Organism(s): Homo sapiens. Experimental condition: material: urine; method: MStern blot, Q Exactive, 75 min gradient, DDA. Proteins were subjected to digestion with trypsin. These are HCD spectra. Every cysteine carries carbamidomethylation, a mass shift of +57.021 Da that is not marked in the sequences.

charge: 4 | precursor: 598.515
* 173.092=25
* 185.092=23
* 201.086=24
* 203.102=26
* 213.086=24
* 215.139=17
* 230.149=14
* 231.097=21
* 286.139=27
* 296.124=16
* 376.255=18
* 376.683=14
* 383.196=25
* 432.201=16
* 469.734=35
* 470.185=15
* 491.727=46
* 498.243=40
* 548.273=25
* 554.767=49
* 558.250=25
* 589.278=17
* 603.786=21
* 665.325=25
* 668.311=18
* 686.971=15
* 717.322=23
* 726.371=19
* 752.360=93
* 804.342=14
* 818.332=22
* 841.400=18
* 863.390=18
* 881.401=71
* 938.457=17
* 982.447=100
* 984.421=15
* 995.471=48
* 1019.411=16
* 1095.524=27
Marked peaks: 203.102 -> a2 | 213.086 -> b2-H2O | 215.139 -> internal-LT | 230.149 -> internal-TK | 231.097 -> b2 | 376.255 -> y3 | 376.683 -> y6++ | 432.201 -> y7-H2O++ | 491.727 -> y8++ | 548.273 -> y9++ | 603.786 -> y10-H2O++ | 665.325 -> y5 | 668.311 -> y11-H2O++ | 686.971 -> y17+++ | 752.360 -> y6 | 818.332 -> b7-H2O | 863.390 -> y7-H2O | 881.401 -> y7 | 982.447 -> y8 | 1019.411 -> b9-H2O | 1095.524 -> y9
Likeliest peptide: ETTCSKESNEELTESCETKK selected as M+1
Estimated confidence: probable
PTMs: only the fixed ones
Formula: C93H156N26O43S2
Share of listed intensity explained: 58%
Protein: Kininogen-1 (KNG1, P01042)
Taxon: Homo sapiens
Order taken from the database: E1-T2, C4-E11, C16-E17, T18-K20